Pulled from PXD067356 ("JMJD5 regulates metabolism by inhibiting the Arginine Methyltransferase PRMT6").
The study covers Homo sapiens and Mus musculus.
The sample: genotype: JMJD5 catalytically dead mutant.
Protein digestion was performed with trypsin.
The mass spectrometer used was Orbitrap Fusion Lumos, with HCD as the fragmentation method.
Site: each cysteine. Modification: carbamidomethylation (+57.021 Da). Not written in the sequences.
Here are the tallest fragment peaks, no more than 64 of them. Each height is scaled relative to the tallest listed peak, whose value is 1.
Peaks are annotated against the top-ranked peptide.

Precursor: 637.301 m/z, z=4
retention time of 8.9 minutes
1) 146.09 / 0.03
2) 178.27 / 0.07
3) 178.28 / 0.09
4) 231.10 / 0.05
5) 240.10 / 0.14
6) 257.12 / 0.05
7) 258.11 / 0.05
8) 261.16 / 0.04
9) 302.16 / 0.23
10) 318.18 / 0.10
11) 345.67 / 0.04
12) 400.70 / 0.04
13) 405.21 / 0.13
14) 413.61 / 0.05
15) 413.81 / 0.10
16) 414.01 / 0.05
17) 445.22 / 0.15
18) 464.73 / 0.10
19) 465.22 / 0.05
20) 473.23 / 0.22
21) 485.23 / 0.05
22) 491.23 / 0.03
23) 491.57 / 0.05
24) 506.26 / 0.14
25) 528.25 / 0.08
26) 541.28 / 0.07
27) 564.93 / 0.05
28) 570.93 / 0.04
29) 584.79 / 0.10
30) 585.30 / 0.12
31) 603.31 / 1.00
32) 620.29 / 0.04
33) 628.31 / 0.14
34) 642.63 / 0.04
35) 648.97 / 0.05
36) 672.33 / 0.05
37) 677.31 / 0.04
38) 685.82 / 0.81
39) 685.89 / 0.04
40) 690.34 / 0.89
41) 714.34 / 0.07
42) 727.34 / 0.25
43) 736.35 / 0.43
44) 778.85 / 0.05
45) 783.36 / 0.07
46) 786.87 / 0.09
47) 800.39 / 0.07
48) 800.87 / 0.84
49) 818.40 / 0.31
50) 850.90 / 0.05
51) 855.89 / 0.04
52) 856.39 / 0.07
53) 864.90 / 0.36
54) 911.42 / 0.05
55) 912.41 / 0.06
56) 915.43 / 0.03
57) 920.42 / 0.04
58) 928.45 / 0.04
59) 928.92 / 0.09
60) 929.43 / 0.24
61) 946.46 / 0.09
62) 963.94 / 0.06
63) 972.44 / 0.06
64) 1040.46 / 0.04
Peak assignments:
int(TE): 231.10
int(EQ-H2O): 240.10
int(QQ): 257.12
int(EQ): 258.11
y3: 261.16
y7++: 302.16
y4: 318.18
y8++: 345.67
y9-H2O++: 400.70
y5: 405.21
b4: 445.22
y10-H2O++: 464.73
y10-NH3++: 465.22
b14+++: 491.23
b14+++ iso1: 491.57
y6: 506.26
b10++: 541.28
b11++: 584.79
y7-H2O: 585.30
y7: 603.31
b12++: 628.31
y8-H2O: 672.33
b13-NH3++: 677.31
b13++: 685.82
y8: 690.34
b14-H2O++: 727.34
b14++: 736.35
y9-H2O: 800.39
b15++: 800.87
y9: 818.40
b16-H2O++: 855.89
b16-NH3++: 856.39
b16++: 864.90
b17-NH3++: 920.42
y10-H2O: 928.45
b17++: 928.92
y10-NH3: 929.43
y10: 946.46
b18-NH3++: 963.94
b18++: 972.44
First choice: RSSNPPARSQSSDTEQQSPTSGGGK - very high, 99%
PTMs: none
Formula: C99H164N36O43
Theoretical neutral mass: 2545.1753 Da
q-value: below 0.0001
Taxon: Homo sapiens
Order taken from the database: R1-N4, P5-Q10, G23-K25